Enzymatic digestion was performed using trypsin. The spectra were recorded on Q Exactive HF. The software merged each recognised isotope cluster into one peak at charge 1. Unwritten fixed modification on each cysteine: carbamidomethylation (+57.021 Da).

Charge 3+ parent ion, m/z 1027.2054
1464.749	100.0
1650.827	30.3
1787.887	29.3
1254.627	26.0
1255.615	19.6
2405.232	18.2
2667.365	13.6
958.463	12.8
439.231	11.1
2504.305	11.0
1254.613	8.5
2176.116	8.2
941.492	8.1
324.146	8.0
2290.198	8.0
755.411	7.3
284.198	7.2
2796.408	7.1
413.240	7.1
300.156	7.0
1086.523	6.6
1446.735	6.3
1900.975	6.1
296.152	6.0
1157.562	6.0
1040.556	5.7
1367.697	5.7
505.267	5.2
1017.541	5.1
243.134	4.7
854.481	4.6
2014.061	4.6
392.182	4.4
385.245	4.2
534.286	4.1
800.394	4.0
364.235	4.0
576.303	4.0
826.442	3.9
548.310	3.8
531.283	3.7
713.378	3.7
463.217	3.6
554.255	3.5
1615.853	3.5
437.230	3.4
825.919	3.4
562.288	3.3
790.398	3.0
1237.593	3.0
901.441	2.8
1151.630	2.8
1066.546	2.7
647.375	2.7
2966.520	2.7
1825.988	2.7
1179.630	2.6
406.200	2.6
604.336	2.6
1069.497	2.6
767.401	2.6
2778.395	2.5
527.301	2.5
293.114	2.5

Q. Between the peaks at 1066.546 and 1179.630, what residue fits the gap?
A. The gap comes to 113.084. The residue that fits is leucine or isoleucine (L/I), residue mass 113.084.

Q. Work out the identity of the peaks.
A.
439.231 y3 +TYR
554.255 y4 +D
800.394 y6 +FV
901.441 y7 +T
958.463 y8 +G
1086.523 y9 +Q
1157.562 y10 +A
1254.613 y11 +P
1367.697 y12 +L
1464.749 y13 +P
1650.827 y14 +W
825.919 y14²⁺
1787.887 y15 +H
1900.975 y16 +I
2014.061 y17 +L
2290.198 y19 +LY
2405.232 y20 +D
2504.305 y21 +V
2667.365 y22 +Y
2796.408 y23 +E
2966.520 y25 +GL
284.198 b3 +LGL
413.240 b4 +E
576.303 b5 +Y
790.398 b7 +VD
1066.546 b9 +LY
1179.630 b10 +L
1615.853 b13 +IHW
1825.988 b15 +PL
1069.497 y9-NH3
1237.593 y11-NH3
1446.735 y13-H2O
2778.395 y23-H2O
385.245 a4
548.310 a5
1151.630 a10
243.134 int. LE
293.114 int. EY
296.152 int. HW-CO
300.156 int. GLE
324.146 int. HW
364.235 int. LIH
392.182 int. EYV
406.200 int. LEY
437.230 int. IHW
463.217 int. GLEY
505.267 int. LEYV
527.301 int. YLIH
534.286 int. IHWP

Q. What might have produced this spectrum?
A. LGLEYVDLYLIHWPLPAQGTFVDTYR
Assignment confidence: very strong
Lower-ranked matches: none close